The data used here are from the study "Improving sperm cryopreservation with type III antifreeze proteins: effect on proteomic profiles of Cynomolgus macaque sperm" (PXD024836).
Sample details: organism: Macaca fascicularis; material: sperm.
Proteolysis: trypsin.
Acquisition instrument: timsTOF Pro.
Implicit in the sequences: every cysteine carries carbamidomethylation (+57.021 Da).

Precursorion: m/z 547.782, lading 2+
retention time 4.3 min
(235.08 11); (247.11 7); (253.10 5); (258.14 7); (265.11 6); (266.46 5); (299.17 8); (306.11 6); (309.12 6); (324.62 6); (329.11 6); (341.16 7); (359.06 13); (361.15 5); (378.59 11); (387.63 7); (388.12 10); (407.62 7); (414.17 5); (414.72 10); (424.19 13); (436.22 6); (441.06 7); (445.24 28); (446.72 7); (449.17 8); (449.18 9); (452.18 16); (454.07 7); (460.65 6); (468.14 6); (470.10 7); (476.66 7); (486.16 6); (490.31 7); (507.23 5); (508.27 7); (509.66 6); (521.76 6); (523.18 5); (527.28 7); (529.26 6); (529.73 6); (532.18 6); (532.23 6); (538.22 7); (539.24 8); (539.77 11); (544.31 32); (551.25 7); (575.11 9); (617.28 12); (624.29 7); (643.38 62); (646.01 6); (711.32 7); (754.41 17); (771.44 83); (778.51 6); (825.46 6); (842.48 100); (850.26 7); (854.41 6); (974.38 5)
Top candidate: N[+0.9840]HAQVVAQAR
Reliability: very strong, 99%
Lower-ranked matches: none close
Modified residues: deamidation on N1
Monoisotopic mass: 1093.5629 Da
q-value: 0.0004
Measured neutral mass: 1093.549 Da
Residues the ladder does not order: N1-H2, A7-R10
Fragment annotation:
y8: 842.48
y7: 771.44
y6: 643.38
y5: 544.31
y4: 445.24
y7-17: 754.41
b4: 452.18
a4: 424.19
b2-18: 235.08
int(AQV): 299.17
b5: 551.25
y5-17: 527.28
b3-18: 306.11
int(HAQV): 436.22
b2: 253.10